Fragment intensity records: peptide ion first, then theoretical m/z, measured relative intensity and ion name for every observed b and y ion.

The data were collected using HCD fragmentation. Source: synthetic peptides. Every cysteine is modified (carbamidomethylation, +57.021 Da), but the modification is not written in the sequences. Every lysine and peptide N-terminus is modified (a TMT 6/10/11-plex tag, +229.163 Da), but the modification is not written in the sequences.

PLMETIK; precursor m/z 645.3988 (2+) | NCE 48
327.22 10 b1
376.28 100 y1
440.31 85 b2
489.36 25 y2
571.35 41 b3
590.41 23 y3
700.39 36 b4
719.45 8 y4
801.44 11 b5
850.49 7 y5

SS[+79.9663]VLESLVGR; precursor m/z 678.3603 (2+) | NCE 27
175.12 28 y1
232.14 43 y2
317.20 26 b1
331.21 19 y3
387.23 10 y7++
444.29 14 y4
484.20 89 b2
531.32 100 y5
583.27 19 b3
660.37 74 y6
696.35 34 b4
773.45 63 y7
825.40 48 b5
872.52 98 y8
912.43 7 b6
1025.51 10 b7
1039.52 12 y9
1124.58 16 b8

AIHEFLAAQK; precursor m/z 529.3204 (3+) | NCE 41
252.67 1 y2++
276.18 86 b3++
301.21 26 b1
340.70 100 b4++
376.28 36 y1
414.23 28 b5++
414.29 85 b2
470.78 2 b6++
504.33 23 y2
551.35 44 b3
575.37 31 y3
646.41 32 y4
680.39 24 b4
759.49 7 y5
827.46 5 b5
906.56 2 y6

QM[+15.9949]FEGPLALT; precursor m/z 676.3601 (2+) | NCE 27
120.07 3 y1
233.15 15 y2
505.26 5 b2
652.33 10 b3
781.38 31 b4
838.40 100 b5
1048.53 35 b7
1119.57 86 b8

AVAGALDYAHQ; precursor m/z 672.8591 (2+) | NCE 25
147.08 1 y1
284.14 57 y2
301.21 6 b1
355.17 11 y3
400.28 8 b2
471.31 6 b3
518.24 17 y4
528.33 3 b4
599.37 10 b5
599.82 100 b10++
633.26 3 y5
712.46 7 b6
827.48 38 b7
874.41 1 y8
945.44 1 y9
990.55 14 b8
1044.51 2 y10
1061.58 52 b9

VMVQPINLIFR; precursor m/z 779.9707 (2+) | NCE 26
175.12 33 y1
322.19 7 y2
329.24 95 b1
435.27 5 y3
460.28 50 b2
548.36 3 y4
559.35 58 b3
662.40 4 y5
687.41 91 b4
872.54 84 y7
897.54 10 b6
1000.59 56 y8
1011.59 13 b7
1099.66 45 y9
1124.67 15 b8
1230.70 100 y10
1237.75 18 b9
1384.82 17 b10

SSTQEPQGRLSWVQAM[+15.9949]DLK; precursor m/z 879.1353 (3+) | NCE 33
317.20 26 b1
376.28 59 y1
404.23 17 b2
489.36 100 y2
505.28 18 b3
600.81 14 b9++
604.39 21 y3
633.34 38 b4
657.35 5 b10++
700.87 8 b11++
718.39 3 y10++
751.42 3 y4
762.38 95 b5
793.91 17 b12++
822.46 3 y5
843.44 18 b13++
859.44 5 b6
907.47 21 b14++
937.51 3 y14++
942.99 8 b15++
950.52 3 y6
987.49 11 b7
1016.51 3 b16++
1044.52 6 b8
1049.59 2 y7
1074.02 3 b17++
1200.62 9 b9
1400.73 3 b11
1586.81 3 b12
1685.88 3 b13

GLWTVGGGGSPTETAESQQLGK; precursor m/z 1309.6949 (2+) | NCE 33
287.19 24 b1
376.28 57 y1
400.28 66 b2
433.30 99 y2
546.38 56 y3
586.36 73 b3
674.44 38 y4
687.40 100 b4
786.47 88 b5
802.50 18 y5
843.49 37 b6
889.53 55 y6
900.51 25 b7
957.54 22 b8
1014.56 21 b9
1018.57 21 y7
1089.61 19 y8
1101.59 65 b10
1190.66 27 y9
1299.69 5 b12
1319.70 11 y10
1428.73 10 b13
1517.80 25 y12
1529.78 4 b14
1604.83 5 y13
1718.88 4 y15
1832.92 10 y17

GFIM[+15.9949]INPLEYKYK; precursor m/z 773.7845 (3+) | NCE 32
287.19 18 b1
376.28 64 y1
434.26 31 b2
448.80 18 y3++
530.33 65 y4++
539.34 54 y2
547.34 57 b3
594.86 24 y5++
694.38 34 b4
699.92 100 y7++
756.94 39 y8++
807.46 16 b5
813.49 23 y9++
887.00 14 y10++
891.01 20 b11++
896.60 23 y3
921.51 51 b6
943.55 10 y11++
972.54 14 b12++
1059.66 37 y4
1131.64 10 b8
1188.70 60 y5
1398.84 30 y7
1512.88 12 y8